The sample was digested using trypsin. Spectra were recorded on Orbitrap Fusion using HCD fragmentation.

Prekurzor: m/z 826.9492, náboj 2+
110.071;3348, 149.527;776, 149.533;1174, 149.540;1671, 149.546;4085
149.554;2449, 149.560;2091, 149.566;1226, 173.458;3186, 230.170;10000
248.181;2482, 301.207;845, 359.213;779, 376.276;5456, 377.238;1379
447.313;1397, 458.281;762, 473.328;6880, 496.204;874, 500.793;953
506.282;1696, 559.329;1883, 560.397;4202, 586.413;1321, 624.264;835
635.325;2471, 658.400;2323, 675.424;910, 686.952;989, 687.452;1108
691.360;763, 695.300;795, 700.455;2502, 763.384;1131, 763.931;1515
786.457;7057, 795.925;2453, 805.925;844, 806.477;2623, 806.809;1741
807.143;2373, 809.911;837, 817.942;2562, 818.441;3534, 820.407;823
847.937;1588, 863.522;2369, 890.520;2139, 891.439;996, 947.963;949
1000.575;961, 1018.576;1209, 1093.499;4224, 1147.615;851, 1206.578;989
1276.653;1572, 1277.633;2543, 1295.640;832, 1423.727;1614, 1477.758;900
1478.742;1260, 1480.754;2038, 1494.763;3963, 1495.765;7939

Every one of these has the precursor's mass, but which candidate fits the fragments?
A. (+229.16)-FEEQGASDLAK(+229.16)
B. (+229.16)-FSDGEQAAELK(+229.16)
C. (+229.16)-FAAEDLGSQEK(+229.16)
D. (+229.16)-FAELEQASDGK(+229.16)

It is A, (+229.16)-FEEQGASDLAK(+229.16). Matches (b and y ions) = 17 for A, 4 for B, 6 for C and 4 for D.

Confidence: 0.99
Labelled peaks: 230.17: intact tag; 376.28: y1; 377.24: b1; 447.31: y2; 506.28: b2; 560.40: y3; 635.33: b3; 658.40: y4-17; 675.42: y4; 763.38: b4; 817.94: prec-18^2+; 818.44: prec-17^2+; 820.41: b5; 890.52: y7; 891.44: b6; 1018.58: y8; 1093.50: b8; 1147.62: y9; 1206.58: b9; 1276.65: y10; 1277.63: b10